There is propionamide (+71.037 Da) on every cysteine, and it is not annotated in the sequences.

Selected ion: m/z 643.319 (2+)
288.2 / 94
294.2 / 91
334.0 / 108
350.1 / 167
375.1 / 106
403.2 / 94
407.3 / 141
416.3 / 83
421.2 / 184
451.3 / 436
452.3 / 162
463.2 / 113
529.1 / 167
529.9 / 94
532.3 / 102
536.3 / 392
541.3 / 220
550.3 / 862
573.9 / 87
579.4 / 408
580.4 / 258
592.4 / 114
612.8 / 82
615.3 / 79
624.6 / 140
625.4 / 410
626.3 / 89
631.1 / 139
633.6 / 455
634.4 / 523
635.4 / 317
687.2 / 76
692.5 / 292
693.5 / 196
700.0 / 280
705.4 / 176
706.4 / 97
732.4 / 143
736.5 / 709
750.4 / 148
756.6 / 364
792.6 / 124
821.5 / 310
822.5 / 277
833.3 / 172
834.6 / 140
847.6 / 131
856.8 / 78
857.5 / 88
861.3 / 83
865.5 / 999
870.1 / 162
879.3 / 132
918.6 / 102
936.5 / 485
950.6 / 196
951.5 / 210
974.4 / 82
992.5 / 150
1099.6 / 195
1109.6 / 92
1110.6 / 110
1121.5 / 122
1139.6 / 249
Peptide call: ADYAETVELFK
Probability: 99%
PTMs: none; Explained intensity: 46%; Residues the ladder does not order: A1-D2
Assignments:
288.2 / 94 = ?
294.2 / 91 = y_2
334.0 / 108 = ?
350.1 / 167 = b_3
375.1 / 106 = ?
403.2 / 94 = b_4-H2O
407.3 / 141 = y_3
416.3 / 83 = ?
421.2 / 184 = b_4
451.3 / 436 = ?
452.3 / 162 = ?
463.2 / 113 = ?
529.1 / 167 = ?
529.9 / 94 = ?
532.3 / 102 = b_5-H2O
536.3 / 392 = y_4
541.3 / 220 = ?
550.3 / 862 = b_5
573.9 / 87 = ?
579.4 / 408 = ?
580.4 / 258 = ?
592.4 / 114 = ?
612.8 / 82 = ?
615.3 / 79 = ?
624.6 / 140 = ?
625.4 / 410 = ?
626.3 / 89 = ?
631.1 / 139 = ?
633.6 / 455 = ?
634.4 / 523 = p-H2O 2+
635.4 / 317 = y_5
687.2 / 76 = ?
692.5 / 292 = ?
693.5 / 196 = ?
700.0 / 280 = ?
705.4 / 176 = ?
706.4 / 97 = ?
732.4 / 143 = b_7-H2O
736.5 / 709 = y_6
750.4 / 148 = b_7
756.6 / 364 = ?
792.6 / 124 = ?
821.5 / 310 = ?
822.5 / 277 = ?
833.3 / 172 = ?
834.6 / 140 = ?
847.6 / 131 = ?
856.8 / 78 = ?
857.5 / 88 = ?
861.3 / 83 = b_8-H2O
865.5 / 999 = y_7
870.1 / 162 = ?
879.3 / 132 = b_8
918.6 / 102 = ?
936.5 / 485 = y_8
950.6 / 196 = ?
951.5 / 210 = ?
974.4 / 82 = b_9-H2O
992.5 / 150 = b_9
1099.6 / 195 = y_9
1109.6 / 92 = ?
1110.6 / 110 = ?
1121.5 / 122 = b_10-H2O
1139.6 / 249 = b_10

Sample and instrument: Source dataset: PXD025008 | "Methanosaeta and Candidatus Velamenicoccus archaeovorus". The sample: run type: fraction series; organism: Methanosaeta and Candidatus Velamenicoccus archaeovorus (enrichment culture); material: cells; medium: methanogenic medium with limonene as carbon source; extract: 10 000 S pellet (10kS cells); fraction: gel slice 02. Digest: trypsin. Acquisition details: instrument LTQ Orbitrap Velos, fragmentation CID. Expect fragment mass errors of up to 0.5 m/z.